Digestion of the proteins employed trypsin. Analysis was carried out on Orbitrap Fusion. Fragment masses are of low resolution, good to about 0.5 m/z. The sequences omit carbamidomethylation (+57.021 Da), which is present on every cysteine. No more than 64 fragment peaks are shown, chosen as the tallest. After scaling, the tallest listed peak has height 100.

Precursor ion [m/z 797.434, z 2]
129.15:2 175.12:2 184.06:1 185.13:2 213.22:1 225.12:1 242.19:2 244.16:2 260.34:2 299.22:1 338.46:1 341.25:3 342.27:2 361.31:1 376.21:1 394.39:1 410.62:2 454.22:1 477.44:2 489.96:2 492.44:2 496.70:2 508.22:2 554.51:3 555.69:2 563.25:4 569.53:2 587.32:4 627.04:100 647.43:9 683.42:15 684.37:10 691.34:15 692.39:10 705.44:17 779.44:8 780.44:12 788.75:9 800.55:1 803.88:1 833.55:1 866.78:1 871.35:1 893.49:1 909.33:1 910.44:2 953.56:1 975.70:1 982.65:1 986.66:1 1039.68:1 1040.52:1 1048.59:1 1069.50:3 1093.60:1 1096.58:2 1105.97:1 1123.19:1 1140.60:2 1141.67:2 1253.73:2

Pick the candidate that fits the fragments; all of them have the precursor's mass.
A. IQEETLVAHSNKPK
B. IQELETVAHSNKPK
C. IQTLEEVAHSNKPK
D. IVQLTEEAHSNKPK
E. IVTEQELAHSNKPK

D, that is, IVQLTEEAHSNKPK.

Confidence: 99%
Annotation:
ion	m/z
y2	244.16
y8	910.44
y10	1140.60
y11	1253.73
y11++	627.04
y12++	691.34
b3	341.25
b6	684.37
y1-H2O	129.15
precursor-H2O++	788.75